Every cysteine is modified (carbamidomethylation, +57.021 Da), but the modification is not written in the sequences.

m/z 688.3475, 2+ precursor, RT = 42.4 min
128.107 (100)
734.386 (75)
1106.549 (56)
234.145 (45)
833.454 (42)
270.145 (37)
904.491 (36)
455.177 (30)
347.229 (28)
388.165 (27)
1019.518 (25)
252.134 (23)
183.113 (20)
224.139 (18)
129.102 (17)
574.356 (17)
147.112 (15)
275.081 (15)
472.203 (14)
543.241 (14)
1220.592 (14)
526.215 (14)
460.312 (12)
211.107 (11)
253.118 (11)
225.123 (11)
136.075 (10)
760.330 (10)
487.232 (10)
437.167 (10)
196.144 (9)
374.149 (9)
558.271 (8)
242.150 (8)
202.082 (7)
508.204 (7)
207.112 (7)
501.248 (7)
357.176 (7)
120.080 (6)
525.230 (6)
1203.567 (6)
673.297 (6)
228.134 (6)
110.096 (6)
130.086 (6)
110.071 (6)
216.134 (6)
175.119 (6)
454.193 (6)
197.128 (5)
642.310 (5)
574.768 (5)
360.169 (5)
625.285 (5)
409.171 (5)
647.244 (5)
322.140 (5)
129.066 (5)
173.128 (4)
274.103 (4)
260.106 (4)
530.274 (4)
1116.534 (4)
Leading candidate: (ac)-LNSDAVCNIISK [tentative, 50%]
Annotated peaks: a1+ 128.107 | y1-H2O+ 129.102 | y1-NH3+ 130.086 | y1+ 147.112 | NS internal 202.082 | y2-H2O+ 216.134 | NI internal 228.134 | y2+ 234.145 | a2+ 242.150 | b2-H2O+ 252.134 | b2-NH3+ 253.118 | VC internal 260.106 | b2+ 270.145 | SDA internal 274.103 | CN internal 275.081 | y3+ 347.229 | b3+ 357.176 | VCN internal 374.149 | CNI internal 388.165 | b4-H2O+ 454.193 | b4-NH3+ 455.177 | y4+ 460.312 | b4+ 472.203 | VCNI internal 487.232 | CNII internal 501.248 | b5-H2O+ 525.230 | b5-NH3+ 526.215 | b5+ 543.241 | y5+ 574.356 | b6-NH3+ 625.285 | b6+ 642.310 | y6+ 734.386 | y7+ 833.454 | y8+ 904.491 | y9+ 1019.518 | y10+ 1106.549 | y11-NH3+ 1203.567 | y11+ 1220.592

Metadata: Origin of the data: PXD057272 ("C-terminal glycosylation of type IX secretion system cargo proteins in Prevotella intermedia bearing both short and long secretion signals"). The biological material was derived from Prevotella intermedia ATCC 25611 = DSM 20706. Recorded for this sample: strain: ATCC 25611; medium: brain-heart infusion and tryptic soy broth with hemin, vitamin K and cysteine; time: 24 h growth. Digestion enzyme: trypsin. Instrument for these spectra: Orbitrap Fusion Lumos.